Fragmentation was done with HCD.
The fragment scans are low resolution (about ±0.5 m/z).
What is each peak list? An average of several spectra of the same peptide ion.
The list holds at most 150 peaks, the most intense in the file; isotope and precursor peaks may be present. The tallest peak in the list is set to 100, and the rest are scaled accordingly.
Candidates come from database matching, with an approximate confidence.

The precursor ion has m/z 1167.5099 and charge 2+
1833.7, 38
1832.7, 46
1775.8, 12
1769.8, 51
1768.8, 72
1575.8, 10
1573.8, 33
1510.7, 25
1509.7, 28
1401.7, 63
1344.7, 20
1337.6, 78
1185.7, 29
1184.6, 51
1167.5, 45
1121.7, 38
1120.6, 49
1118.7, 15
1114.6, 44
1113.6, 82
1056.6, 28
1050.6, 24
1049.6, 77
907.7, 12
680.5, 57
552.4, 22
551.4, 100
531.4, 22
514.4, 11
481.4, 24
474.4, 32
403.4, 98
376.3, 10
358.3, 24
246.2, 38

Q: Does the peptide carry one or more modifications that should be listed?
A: Yes, this peptide carries carbamidomethylation on C12 and oxidation on M16.

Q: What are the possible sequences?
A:
1. LAFAVGDSGDGC[Carbamidomethyl]AGSM[Oxidation]AAEAYAAR - 0.99

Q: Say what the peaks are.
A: y_2 = 246.2 | y_5 = 551.4 | y_6 = 680.5 | y_10 = 1056.6 | y_11 = 1113.6 | y_12 = 1184.6 | y_13 = 1344.7 | y_14 = 1401.7 | y_16 = 1573.8 | y_18 = 1775.8 | y_19 = 1832.7 | b_4 = 403.4 | a_5 = 474.4 | a_6 = 531.4 | y_5 13C = 552.4 | y_11 13C = 1114.6 | y_12 13C = 1185.7 | y_19 13C = 1833.7

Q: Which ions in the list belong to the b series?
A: b4.

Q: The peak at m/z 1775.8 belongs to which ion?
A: m/z: 1775.8 | Ion: y_18 | Description: the last 18 residues (DSGDGCAGSMAAEAYAAR), charge 1+

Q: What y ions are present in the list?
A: y2, y5, y6, y10, y11, y12, y13, y14, y16, y18 and y19.

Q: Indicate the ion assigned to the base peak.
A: You are looking at y_5 at m/z 551.4, which corresponds to the last 5 residues (AYAAR), charge 1+.